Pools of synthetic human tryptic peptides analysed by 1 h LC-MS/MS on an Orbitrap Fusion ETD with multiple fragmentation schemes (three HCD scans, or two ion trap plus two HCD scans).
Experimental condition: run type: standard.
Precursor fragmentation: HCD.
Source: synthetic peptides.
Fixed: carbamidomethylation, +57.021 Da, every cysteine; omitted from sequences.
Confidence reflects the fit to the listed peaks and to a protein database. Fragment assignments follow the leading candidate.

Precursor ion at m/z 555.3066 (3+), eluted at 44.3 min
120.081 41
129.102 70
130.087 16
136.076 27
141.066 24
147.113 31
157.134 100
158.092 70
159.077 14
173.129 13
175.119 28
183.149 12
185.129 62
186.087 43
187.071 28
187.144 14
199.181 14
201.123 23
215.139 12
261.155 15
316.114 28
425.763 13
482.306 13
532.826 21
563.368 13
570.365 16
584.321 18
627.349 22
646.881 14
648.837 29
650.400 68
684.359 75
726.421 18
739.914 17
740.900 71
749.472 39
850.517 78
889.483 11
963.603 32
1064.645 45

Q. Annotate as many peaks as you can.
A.
ion	m/z
y7	850.517
a2	158.092
y5	650.400
y9	1064.645
b2	186.087
imm F	120.081
y6	749.472
y8	963.603
y1	175.119
internal-GEE	316.114
internal-GE	187.071
internal-VT	201.123
y9++	532.826
y13++	739.914
internal-GE-CO	159.077
y11++	646.881
internal-TL-CO	187.144
y4	563.368
y7++	425.763
y8++	482.306
internal-VT-CO	173.129
internal-TL	215.139

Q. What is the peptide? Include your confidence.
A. NAGEEVTLTVSFLKR (confidence 99%)

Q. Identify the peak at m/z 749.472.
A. The identity of the m/z 749.472 peak is y6: the last 6 residues (VSFLKR), charge 1+.